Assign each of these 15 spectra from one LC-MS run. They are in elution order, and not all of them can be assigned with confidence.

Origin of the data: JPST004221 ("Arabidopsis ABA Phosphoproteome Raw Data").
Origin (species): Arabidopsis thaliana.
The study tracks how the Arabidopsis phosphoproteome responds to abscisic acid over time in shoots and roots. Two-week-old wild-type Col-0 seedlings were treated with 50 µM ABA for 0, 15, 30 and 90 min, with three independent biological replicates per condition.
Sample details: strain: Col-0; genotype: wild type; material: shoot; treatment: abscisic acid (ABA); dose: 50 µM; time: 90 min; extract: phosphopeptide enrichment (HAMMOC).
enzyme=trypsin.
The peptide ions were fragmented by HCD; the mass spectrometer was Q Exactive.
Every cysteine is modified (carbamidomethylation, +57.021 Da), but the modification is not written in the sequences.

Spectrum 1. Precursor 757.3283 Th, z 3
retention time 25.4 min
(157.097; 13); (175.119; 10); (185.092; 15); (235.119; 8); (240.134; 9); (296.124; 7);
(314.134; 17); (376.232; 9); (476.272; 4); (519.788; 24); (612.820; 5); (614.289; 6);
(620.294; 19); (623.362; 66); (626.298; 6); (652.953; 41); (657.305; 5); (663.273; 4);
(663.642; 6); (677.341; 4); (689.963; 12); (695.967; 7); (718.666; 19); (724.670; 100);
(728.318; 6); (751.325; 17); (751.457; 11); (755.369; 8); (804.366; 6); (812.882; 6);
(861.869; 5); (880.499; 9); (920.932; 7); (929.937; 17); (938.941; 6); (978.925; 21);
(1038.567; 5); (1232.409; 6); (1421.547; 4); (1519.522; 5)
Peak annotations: 157.097: a2, 175.119: y1, 185.092: b2, 235.119: PH internal, 296.124: b3-H2O, 314.134: b3, 376.232: y6++, 476.272: y8++, 519.788: y9++, 612.820: y11++, 623.362: y5, 652.953: y17+++, 663.273: b6, 677.341: y12++, 695.967: y18+++, 724.670: precursor-H3PO4+++, 728.318: y19+++, 751.325: precursor-H2O+++, 751.457: y6, 755.369: y14-H3PO4++, 812.882: y15-H3PO4++, 861.869: y15++, 880.499: y7, 929.937: y17-H3PO4++, 978.925: y17++, 1038.567: y9, 1232.409: b11, 1421.547: b14-H3PO4, 1519.522: b14
Best match: SPEPHDS(ph)SEADSAEKPTHIR
Probability: 55%
Could also be: SPEPHDSS(ph)EADSAEKPTHIR - 45%
Observed mass: 2268.963 Da

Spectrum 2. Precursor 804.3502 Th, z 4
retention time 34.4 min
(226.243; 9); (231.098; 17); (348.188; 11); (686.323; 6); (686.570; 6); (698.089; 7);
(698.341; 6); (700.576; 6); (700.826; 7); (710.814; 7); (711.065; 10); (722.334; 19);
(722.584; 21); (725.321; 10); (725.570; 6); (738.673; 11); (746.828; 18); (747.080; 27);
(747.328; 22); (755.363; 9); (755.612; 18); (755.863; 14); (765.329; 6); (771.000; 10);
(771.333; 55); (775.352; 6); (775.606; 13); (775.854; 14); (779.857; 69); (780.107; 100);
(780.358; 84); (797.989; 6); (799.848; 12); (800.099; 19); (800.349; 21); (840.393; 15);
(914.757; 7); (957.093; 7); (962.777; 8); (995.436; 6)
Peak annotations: no ion series assigned
Best match: not identified
Observed mass: 3213.372 Da

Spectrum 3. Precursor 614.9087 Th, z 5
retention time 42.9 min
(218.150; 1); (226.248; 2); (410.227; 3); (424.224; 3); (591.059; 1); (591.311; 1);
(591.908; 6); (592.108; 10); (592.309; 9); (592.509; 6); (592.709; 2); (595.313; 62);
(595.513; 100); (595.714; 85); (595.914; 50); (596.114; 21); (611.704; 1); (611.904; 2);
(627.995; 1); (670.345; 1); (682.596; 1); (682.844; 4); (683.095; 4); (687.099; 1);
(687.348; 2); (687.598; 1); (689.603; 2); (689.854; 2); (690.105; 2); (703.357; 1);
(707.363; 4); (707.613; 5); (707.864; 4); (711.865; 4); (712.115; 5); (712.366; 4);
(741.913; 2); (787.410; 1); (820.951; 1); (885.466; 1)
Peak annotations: 218.150: y2, 424.224: b7++, 595.313: precursor-H3PO4^5, 595.513: precursor-H3PO4^5 M+1, 595.714: precursor-H3PO4^5 M+2, 595.914: precursor-H3PO4^5 M+3, 741.913: y14-H3PO4++, 820.951: y16-H3PO4++, 885.466: y17-H3PO4++
Best match: KVQEQPHVEQESAFSTRPS(ph)PARPVSAK
Probability: 25%
Could also be: KVQEQPHVEQESAFSTRPSPARPVS(ph)AK - 15%; KVQEQPHVEQESAFS(ph)TRPSPARPVSAK - 10%; something unlisted - 50%
Observed mass: 3069.507 Da

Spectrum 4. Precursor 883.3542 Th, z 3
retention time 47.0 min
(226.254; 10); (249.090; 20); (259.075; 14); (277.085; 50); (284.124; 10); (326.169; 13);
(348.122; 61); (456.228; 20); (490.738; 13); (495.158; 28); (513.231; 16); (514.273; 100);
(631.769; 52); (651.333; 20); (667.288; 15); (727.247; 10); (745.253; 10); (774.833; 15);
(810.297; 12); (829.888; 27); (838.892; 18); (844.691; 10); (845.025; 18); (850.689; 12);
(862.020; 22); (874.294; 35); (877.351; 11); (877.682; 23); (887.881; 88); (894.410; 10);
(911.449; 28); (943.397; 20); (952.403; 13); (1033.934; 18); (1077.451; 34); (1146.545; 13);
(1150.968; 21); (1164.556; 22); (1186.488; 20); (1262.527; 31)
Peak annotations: 249.090: a2, 259.075: b2-H2O, 277.085: b2, 284.124: b3-CH4SO, 326.169: y6++, 348.122: b3, 456.228: y8++, 490.738: y9-H3PO4++, 495.158: b4, 513.231: PETNA internal, 514.273: y5, 631.769: y11++, 651.333: y6, 667.288: y12++, 727.247: b6-H2O, 745.253: b6, 774.833: y14++, 810.297: b7-CH4SO, 838.892: y16-H3PO4++, 850.689: precursor-H3PO4+++, 862.020: precursor-CH4SO+++, 874.294: b7, 877.351: precursor-H2O+++, 877.682: precursor-NH3+++, 887.881: y16++, 911.449: y8, 943.397: y17-H2O++, 952.403: y17++, 1033.934: y18++, 1077.451: y19++, 1150.968: y20++, 1164.556: y11-H3PO4, 1186.488: y21++, 1262.527: y11
Best match: M(ox)EAM(ox)SYEPETNAPSS(ph)PYHPAGNR
Probability: 95%
Could also be: nothing close
Observed mass: 2647.041 Da

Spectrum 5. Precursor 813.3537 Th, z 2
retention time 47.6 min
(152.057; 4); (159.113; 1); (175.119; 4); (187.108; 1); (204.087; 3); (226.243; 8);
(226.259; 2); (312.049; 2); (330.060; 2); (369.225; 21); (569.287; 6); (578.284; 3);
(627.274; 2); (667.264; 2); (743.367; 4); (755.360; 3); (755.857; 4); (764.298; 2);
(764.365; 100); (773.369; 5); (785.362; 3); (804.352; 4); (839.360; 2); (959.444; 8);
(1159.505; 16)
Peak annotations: 159.113: a2, 175.119: y1, 187.108: b2, 369.225: y3, 569.287: y5-H3PO4, 578.284: y10-H3PO4++, 627.274: y10++, 667.264: y5, 743.367: b7, 764.365: precursor-H3PO4++, 785.362: y7-H3PO4, 804.352: precursor-H2O++, 959.444: b9, 1159.505: b11-H3PO4
Best match: SVADRVDTDMS(ph)PPR
Probability: 90%
Could also be: nothing close
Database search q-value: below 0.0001; Observed mass: 1624.693 Da

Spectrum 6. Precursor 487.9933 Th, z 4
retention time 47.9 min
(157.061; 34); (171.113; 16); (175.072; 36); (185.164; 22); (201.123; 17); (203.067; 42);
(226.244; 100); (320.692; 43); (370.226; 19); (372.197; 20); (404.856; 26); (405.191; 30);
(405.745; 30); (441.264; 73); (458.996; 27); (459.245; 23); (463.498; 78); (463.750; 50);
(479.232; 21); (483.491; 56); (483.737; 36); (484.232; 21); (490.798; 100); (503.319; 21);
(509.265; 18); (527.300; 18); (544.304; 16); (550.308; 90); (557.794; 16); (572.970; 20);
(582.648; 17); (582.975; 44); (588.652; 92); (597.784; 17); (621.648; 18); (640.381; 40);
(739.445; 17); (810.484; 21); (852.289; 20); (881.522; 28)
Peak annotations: 171.113: VA internal, 175.072: a2, 201.123: TV internal, 203.067: b2, 320.692: y5++, 370.226: y6++, 405.745: y7++, 441.264: y8++, 463.498: precursor-H3PO4++++, 463.750: precursor-H3PO4++++ M+1, 483.491: precursor-H2O++++, 483.737: precursor-NH3++++, 490.798: y9++, 503.319: y4, 527.300: y14+++, 640.381: y5, 739.445: y6, 810.484: y7, 852.289: b7-H2O, 881.522: y8
Best match: SDS(ph)NRETVVAAVHDLKK
Probability: 75%
Could also be: SDSNRET(ph)VVAAVHDLKK - 15%; S(ph)DSNRETVVAAVHDLKK - 5%
Observed mass: 1947.944 Da

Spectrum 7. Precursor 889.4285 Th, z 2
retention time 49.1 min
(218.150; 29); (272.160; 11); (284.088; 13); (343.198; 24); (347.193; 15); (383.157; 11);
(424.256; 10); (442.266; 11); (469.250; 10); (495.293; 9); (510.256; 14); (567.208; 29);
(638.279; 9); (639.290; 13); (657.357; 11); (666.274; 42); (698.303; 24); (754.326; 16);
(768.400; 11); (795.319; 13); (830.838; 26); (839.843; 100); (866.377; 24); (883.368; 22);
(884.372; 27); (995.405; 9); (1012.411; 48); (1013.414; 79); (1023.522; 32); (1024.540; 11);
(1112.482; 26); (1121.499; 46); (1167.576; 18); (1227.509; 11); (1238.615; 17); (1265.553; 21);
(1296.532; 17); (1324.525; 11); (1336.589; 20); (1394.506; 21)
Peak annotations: 272.160: b3, 343.198: b4, 424.256: b5-H2O, 442.266: b5, 469.250: y5-H3PO4, 495.293: b6-H2O, 657.357: b8, 768.400: y8-H3PO4, 866.377: y8, 1023.522: y11-H3PO4, 1121.499: y11, 1167.576: y13-H3PO4, 1238.615: y14-H3PO4, 1265.553: y13, 1336.589: y14
Best match: TVAAVAGSPGTPTTPGS(ph)AR
Probability: 70%
Could also be: TVAAVAGSPGTPTT(ph)PGSAR - 15%; something unlisted - 15%
Observed mass: 1776.842 Da

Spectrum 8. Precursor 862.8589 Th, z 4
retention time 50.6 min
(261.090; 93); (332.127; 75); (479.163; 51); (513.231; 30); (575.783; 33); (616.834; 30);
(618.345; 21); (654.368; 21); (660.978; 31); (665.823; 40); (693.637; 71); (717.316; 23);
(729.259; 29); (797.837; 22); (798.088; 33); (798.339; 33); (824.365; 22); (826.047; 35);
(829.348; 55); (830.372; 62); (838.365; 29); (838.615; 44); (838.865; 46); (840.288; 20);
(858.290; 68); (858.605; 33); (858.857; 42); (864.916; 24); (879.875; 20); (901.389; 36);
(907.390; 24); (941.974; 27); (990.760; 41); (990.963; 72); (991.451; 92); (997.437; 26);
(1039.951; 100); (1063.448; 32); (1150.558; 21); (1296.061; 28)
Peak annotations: 261.090: b2, 332.127: b3, 479.163: b4, 513.231: PETNA internal, 616.834: y11-H3PO4++, 654.368: y5, 665.823: y11++, 693.637: y17+++, 717.316: y18+++, 729.259: b6, 797.837: y27++++, 798.088: y27++++ M+1, 798.339: y27++++ M+2, 838.365: precursor-H3PO4++++, 838.615: precursor-H3PO4++++ M+1, 838.865: precursor-H3PO4++++ M+2, 840.288: b7-H2O, 858.605: precursor-NH3++++, 858.857: precursor-NH3++++ M+1, 907.390: y23+++, 990.760: y25+++, 990.963: y17-H3PO4++, 1039.951: y17++, 1063.448: y27+++, 1296.061: y22++
Best match: MEAM(ox)SYEPETNAPSS(ph)PYHPAGNRT(ph)PERPR
Probability: 75%
Could also be: MEAM(ox)SYEPETNAPS(ph)SPYHPAGNRT(ph)PERPR - 15%
Observed mass: 3447.406 Da

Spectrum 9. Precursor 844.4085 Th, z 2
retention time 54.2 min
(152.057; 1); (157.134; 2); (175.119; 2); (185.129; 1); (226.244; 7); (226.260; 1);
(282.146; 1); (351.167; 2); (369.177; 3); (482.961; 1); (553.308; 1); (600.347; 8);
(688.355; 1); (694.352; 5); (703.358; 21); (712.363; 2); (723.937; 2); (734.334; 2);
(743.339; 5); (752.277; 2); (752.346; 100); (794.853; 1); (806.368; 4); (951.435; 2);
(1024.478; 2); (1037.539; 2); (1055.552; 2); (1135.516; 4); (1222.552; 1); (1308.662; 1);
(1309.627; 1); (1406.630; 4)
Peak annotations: 157.134: a2, 175.119: y1, 185.129: b2, 282.146: PPS internal, 369.177: PPSS internal, 600.347: y5, 703.358: y14-H3PO4++, 743.339: y14-H2O++, 752.346: y14++, 951.435: y8, 1037.539: y10-H3PO4, 1135.516: y10, 1222.552: y11, 1308.662: y13-H3PO4, 1406.630: y13
Best match: ALPPSSPSPSS(ph)PSLQR
Probability: 70%
Could also be: ALPPSSPSPS(ph)SPSLQR - 15%; something unlisted - 15%
Observed mass: 1686.802 Da

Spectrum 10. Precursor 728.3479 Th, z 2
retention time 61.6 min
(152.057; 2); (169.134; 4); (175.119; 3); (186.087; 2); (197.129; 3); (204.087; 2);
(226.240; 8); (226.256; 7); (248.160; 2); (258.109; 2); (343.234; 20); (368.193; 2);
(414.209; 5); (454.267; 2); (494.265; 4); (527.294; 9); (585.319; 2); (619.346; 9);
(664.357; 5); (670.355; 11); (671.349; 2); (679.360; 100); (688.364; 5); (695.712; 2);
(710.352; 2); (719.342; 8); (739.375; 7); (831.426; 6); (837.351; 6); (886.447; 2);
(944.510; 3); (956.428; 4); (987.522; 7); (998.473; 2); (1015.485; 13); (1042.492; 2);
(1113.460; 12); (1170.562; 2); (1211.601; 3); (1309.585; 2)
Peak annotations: 169.134: PV-CO internal, 197.129: PV internal, 343.234: y3, 414.209: b4-H3PO4, 454.267: y4-H2O, 527.294: b5-H3PO4, 619.346: y5, 679.360: precursor-H3PO4++, 719.342: precursor-H2O++, 739.375: b7-H3PO4, 831.426: y7, 837.351: b7, 886.447: b8-H3PO4, 944.510: y8, 1015.485: b9-H3PO4, 1113.460: b9, 1211.601: b11-H3PO4, 1309.585: b11
Best match: RTSS(ph)IPDFEPVK
Probability: 65%
Could also be: RTS(ph)SIPDFEPVK - 25%; RT(ph)SSIPDFEPVK - 10%
Observed mass: 1454.681 Da

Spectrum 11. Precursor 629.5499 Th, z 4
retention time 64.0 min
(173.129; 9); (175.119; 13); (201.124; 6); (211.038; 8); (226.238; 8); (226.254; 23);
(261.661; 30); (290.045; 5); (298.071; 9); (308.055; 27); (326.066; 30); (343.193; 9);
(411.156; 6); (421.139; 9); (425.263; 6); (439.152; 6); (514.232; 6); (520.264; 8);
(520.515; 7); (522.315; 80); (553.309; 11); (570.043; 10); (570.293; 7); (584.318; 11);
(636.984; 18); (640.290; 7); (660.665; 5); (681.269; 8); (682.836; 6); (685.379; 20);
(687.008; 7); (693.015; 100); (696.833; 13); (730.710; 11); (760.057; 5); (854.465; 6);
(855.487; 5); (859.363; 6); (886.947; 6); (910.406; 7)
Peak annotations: no ion series assigned
Best match: no peptide assigned
Observed mass: 2514.170 Da

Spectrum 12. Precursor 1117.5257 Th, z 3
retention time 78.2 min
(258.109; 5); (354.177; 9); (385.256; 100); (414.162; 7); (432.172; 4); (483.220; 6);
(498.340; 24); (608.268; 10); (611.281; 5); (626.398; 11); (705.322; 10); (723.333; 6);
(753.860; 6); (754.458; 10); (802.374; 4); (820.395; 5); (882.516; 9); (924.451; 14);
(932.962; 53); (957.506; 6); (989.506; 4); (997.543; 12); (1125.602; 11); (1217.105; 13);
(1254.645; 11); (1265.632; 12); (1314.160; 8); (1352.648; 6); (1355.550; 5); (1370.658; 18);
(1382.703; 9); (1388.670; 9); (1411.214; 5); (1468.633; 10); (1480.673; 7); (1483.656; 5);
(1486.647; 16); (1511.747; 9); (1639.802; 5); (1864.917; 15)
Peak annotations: 258.109: b3-H2O, 354.177: PQQ internal, 385.256: y3, 432.172: b5-H3PO4, 483.220: PQQE internal, 498.340: y4, 611.281: PQQEQ internal, 626.398: y5, 723.333: b8-H3PO4, 754.458: y6, 882.516: y7, 924.451: y15-NH3++, 932.962: y15++, 989.506: y16++, 997.543: y8, 1125.602: y9, 1217.105: y21++, 1254.645: y10, 1265.632: y22++, 1314.160: y23++, 1355.550: b14-H2O, 1382.703: y11, 1388.670: b15-H3PO4, 1411.214: y25++, 1468.633: b15-H2O, 1486.647: b15, 1511.747: y12, 1639.802: y13, 1864.917: y15
Best match: STSSS(ph)PPPPPPSSSLPQQEQEQDQQQLPLR
Probability: 45%
Could also be: S(ph)TSSSPPPPPPSSSLPQQEQEQDQQQLPLR - 20%; STS(ph)SSPPPPPPSSSLPQQEQEQDQQQLPLR - 15%; STSS(ph)SPPPPPPSSSLPQQEQEQDQQQLPLR - 10%
Observed mass: 3349.555 Da

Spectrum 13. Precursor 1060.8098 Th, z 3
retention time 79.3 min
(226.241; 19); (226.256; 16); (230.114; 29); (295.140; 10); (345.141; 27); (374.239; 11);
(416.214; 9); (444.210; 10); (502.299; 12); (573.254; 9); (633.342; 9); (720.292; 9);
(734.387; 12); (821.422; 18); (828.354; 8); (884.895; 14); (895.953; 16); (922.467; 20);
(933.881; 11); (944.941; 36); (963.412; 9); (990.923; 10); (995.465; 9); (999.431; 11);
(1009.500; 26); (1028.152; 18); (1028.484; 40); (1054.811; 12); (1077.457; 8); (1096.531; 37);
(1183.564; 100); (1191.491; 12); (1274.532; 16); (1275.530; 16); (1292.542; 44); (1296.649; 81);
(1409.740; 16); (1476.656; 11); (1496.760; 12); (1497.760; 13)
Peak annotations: 230.114: b2, 345.141: b3, 374.239: y3, 416.214: a4, 444.210: b4, 502.299: y4, 573.254: b5, 633.342: y5, 720.292: b6, 734.387: y6, 821.422: y7, 895.953: y17-H3PO4++, 922.467: y8, 933.881: b16-H2O++, 944.941: y17++, 963.412: b8, 990.923: b17-NH3++, 995.465: y18++, 999.431: b17++, 1009.500: y9, 1028.152: precursor-H3PO4+++, 1028.484: precursor-H3PO4+++ M+1, 1054.811: precursor-H2O+++, 1077.457: b9, 1096.531: y10, 1183.564: y11, 1191.491: b10, 1274.532: b23++, 1292.542: b11, 1296.649: y12, 1409.740: y13, 1496.760: y14, 1497.760: y14 M+1
Best match: TQDVEM(ox)KDNNTPS(ph)QSIISSSTSTMQNLK
Probability: 95%
Could also be: nothing close
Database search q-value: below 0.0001; Observed mass: 3179.408 Da

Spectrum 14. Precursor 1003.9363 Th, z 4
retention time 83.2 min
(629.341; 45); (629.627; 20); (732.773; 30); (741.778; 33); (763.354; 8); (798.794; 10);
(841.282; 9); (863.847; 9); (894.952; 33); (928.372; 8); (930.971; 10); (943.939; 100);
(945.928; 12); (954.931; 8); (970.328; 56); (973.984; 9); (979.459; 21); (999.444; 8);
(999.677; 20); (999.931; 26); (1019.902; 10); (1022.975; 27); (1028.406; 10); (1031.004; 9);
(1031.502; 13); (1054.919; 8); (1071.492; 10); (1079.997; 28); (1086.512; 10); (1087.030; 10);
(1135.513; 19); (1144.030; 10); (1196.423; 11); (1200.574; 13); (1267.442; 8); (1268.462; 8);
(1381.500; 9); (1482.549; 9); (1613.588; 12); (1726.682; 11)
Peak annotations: 629.341: y5, 629.627: y17+++, 732.773: b12-H2O++, 741.778: b12++, 841.282: b6, 863.847: b14++, 894.952: y17-H3PO4++, 943.939: y17++, 970.328: b7, 973.984: y19-H3PO4++, 979.459: y18++, 999.677: precursor-NH3++++, 999.931: precursor-NH3++++ M+1, 1019.902: b17-NH3++, 1022.975: y19++, 1028.406: b17++, 1031.004: y20-H3PO4++, 1031.502: y20-H3PO4++ M+1, 1054.919: b18-H2O++, 1071.492: y20-NH3++, 1079.997: y20++, 1135.513: y21-NH3++, 1144.030: y21++, 1196.423: b9, 1200.574: y22++, 1381.500: b11, 1482.549: b12, 1613.588: b13, 1726.682: b14
Best match: DHYDM(ox)YEPEANTMLQNSAPGS(ph)PFHPAGSRSPPPYR
Probability: 50%
Could also be: DHYDM(ox)YEPEANTMLQNSAPGSPFHPAGSRS(ph)PPPYR - 35%; DHYDM(ox)YEPEANTMLQNSAPGSPFHPAGS(ph)RSPPPYR - 5%
Observed mass: 4011.716 Da

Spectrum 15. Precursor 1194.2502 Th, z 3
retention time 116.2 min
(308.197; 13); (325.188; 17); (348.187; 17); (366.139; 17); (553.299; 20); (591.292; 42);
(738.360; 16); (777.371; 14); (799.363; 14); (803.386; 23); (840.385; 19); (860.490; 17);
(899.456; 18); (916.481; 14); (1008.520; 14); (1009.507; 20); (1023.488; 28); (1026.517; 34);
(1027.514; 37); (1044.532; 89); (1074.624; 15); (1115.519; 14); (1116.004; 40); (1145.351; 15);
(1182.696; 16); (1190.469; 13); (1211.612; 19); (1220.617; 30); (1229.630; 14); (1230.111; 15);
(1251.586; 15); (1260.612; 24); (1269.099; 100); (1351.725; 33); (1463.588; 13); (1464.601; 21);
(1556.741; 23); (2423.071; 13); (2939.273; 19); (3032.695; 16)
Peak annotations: 308.197: PPI internal, 325.188: PQV internal, 348.187: y3, 553.299: PQVVE internal, 591.292: y5, 738.360: y6, 803.386: b8, 899.456: b9-NH3, 916.481: b9, 1023.488: y9, 1026.517: b10-H2O, 1027.514: b10-NH3, 1044.532: b10, 1115.519: y20++, 1190.469: y10, 1220.617: b12-H2O, 1260.612: y23-NH3++, 1269.099: y23++, 1351.725: b13, 1463.588: y13, 1464.601: y13 M+1, 2423.071: y22-NH3
Best match: QLSSTGTQLQPPIPQVVELTGSES(ph)PSTFGWNSK
Probability: 85%
Could also be: something unlisted - 15%
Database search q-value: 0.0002; Observed mass: 3579.729 Da